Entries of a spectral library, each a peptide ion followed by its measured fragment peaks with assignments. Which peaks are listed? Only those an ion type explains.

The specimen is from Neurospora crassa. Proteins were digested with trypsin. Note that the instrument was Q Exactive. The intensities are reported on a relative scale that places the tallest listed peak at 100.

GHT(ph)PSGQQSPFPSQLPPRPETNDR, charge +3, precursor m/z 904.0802
101.071|6.0% "immonium Q"
102.056|4.4% "immonium E"
110.072|21.5% "immonium H"
112.088|5.1% "immonium R-NH3"
120.081|68.2% "immonium F"
157.097|4.4% "internal PS-CO"
167.094|14.9% "a2"
175.119|71.1% "y1"
183.150|5.2% "internal LP-CO"
185.092|6.2% "internal PS"
195.088|100.0% "b2"
199.108|4.3% "internal PE-CO"
211.145|3.6% "internal LP"
216.099|4.4% "internal QS"
227.104|3.7% "internal PE"
278.125|59.8% "b3-H3PO4"
313.151|4.6% "internal QSP"
370.173|6.7% "internal PSGQ"
376.102|22.0% "b3"
498.231|6.0% "internal PSGQQ"
505.236|7.8% "y4"
532.759|6.2% "y9-NH3(2+)"
541.275|19.1% "y9(2+)"
597.815|4.0% "y10(2+)"
647.297|3.6% "b7-H3PO4"
731.334|10.3% "y6"
753.887|17.5% "y13(2+)"
862.387|3.6% "b9-H3PO4"
875.949|37.7% "y15(2+)"
910.465|5.6% "y16-H2O(2+)"
910.952|4.3% "y16-NH3(2+)"
919.469|19.5% "y16(2+)"
974.490|3.5% "y17-H2O(2+)"
974.989|9.5% "y17-NH3(2+)"
983.496|7.3% "y17(2+)"
1047.512|4.3% "y18(2+)"
1064.516|13.9% "y9-NH3"
1076.041|11.1% "y19(2+)"
1119.558|5.7% "y20(2+)"
1159.079|10.4% "y21-H2O(2+)"
1168.085|52.5% "y21(2+)"
1209.609|15.0% "y22-H3PO4(2+)"
P(correct): 98%

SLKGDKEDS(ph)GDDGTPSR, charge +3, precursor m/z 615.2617
173.129|100.0% "a2"
175.119|16.5% "y1"
180.106|6.2% "y3(2+)"
201.123|7.7% "b2"
262.151|3.2% "y2"
301.151|7.4% "internal KGD"
342.177|10.2% "y3-NH3"
359.204|41.7% "y3"
429.247|3.8% "internal KGDK"
430.194|5.7% "internal GDKE"
460.251|6.8% "y4"
499.263|5.7% "y5-H2O"
501.268|3.1% "b5"
517.274|40.0% "y5"
557.757|2.9% "b11-H3PO4(2+)"
582.603|3.9% "precursor-H3PO4(3+)"
623.273|4.9% "y12-H3PO4(2+)"
632.299|21.7% "y6"
709.297|14.3% "y14-H3PO4(2+)"
747.328|5.4% "y7"
773.344|17.6% "y15-H3PO4(2+)"
804.349|8.1% "y8"
873.368|7.4% "y9-H3PO4"
988.401|13.0% "y10-H3PO4"
1117.438|6.6% "y11-H3PO4"
P(correct): 99%